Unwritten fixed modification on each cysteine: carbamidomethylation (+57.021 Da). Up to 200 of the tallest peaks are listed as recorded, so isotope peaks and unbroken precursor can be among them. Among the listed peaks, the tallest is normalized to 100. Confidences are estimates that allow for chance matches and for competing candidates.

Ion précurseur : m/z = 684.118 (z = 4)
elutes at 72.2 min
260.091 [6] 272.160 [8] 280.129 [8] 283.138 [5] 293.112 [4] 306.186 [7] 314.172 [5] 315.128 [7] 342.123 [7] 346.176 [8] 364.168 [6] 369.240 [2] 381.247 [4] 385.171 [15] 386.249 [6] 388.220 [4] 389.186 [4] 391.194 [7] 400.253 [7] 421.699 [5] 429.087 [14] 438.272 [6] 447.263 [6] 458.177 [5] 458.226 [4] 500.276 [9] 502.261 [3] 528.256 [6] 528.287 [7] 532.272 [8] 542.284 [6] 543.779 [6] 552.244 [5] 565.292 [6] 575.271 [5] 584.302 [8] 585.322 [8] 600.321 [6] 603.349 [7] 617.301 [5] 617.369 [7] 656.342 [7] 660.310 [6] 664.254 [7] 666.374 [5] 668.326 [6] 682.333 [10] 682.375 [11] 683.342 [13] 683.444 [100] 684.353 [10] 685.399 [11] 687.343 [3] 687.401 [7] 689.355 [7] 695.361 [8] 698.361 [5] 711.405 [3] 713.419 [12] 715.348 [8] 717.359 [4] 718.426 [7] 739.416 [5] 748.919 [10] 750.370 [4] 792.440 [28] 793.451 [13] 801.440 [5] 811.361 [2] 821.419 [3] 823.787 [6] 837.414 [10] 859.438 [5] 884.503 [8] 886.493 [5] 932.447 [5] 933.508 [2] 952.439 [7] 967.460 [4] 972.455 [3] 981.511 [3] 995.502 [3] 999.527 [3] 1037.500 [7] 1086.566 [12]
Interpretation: QVGIFYEEALSALIISPLKDHFDK
Estimated confidence: 0.90
Also possible: none found
Elemental formula: C128H197N29O37 | Share of listed intensity explained: 22% | Backbone bonds with an ion: 9 of 23 | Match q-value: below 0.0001 | Protein: Vacuolar-sorting protein BRO1 (BRO1, F4HXZ1) | Position in protein: 222-245 | Residues the ladder does not order: Q1-E7, P17-K24
Identified fragments:
internal ALS 272.160
internal EAL 314.172
y3-H2O+ 391.194
y8++ 500.276
y4-H2O+ 528.256
b5-NH3+ 528.287
y9++ 543.779
y10++ 600.321
y12++ 713.419
y13++ 748.919
y14++ 792.440
b7+ 837.414
y16++ 884.503
y8-H2O+ 981.511
y8+ 999.527
b9+ 1037.500
y9+ 1086.566

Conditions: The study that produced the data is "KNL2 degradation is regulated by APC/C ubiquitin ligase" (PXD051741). Material from Arabidopsis thaliana was analysed. Sample conditions: extract: IgG bead affinity purification, in-gel tryptic digest. Proteins were proteolysed with trypsin. The peptides were measured on maXis.